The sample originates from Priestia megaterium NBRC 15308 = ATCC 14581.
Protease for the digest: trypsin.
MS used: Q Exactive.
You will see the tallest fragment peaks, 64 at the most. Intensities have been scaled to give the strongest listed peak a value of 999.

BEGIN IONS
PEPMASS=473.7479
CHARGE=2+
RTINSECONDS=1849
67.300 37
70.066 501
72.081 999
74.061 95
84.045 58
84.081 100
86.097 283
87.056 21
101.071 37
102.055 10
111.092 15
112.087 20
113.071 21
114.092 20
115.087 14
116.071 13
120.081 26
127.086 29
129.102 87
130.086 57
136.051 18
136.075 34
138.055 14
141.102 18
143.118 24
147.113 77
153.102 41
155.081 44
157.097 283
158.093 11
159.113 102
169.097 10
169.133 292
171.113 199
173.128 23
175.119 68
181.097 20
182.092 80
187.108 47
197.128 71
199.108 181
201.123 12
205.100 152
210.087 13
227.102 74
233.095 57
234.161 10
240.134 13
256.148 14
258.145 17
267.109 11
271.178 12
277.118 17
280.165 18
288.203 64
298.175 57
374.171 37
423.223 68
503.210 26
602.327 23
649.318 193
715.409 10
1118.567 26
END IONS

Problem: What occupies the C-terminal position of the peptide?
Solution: Residue: lysine (K).

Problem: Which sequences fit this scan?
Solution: TPVPEFEK 0.98

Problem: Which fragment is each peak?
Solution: {"imm(V)": 72.081, "imm(P)": 70.066, "PV-CO internal": 169.133, "a2": 171.113, "y5": 649.318, "b2": 199.108, "imm(K-NH3)": 84.081, "a1": 74.061, "y1-H2O": 129.102, "y1": 147.113, "PE internal": 227.102, "PV internal": 197.128, "y3": 423.223, "imm(E-H2O)": 84.045, "y1-NH3": 130.086, "b3": 298.175, "PEF internal": 374.171, "imm(F)": 120.081, "PEFE internal": 503.210, "b2-H2O": 181.097, "b3-H2O": 280.165, "EF internal": 277.118, "y2-H2O": 258.145, "imm(E)": 102.055}

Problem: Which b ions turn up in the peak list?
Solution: b2 and b3.

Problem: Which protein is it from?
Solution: Cobalt-precorrin-4 C(11)-methyltransferase (cbiF, O87696), residues 142 to 149 (other genes whose proteins hold it: 1).

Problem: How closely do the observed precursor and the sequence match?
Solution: The calculated value is m/z 473.7477, and the resulting error is +0.5 ppm.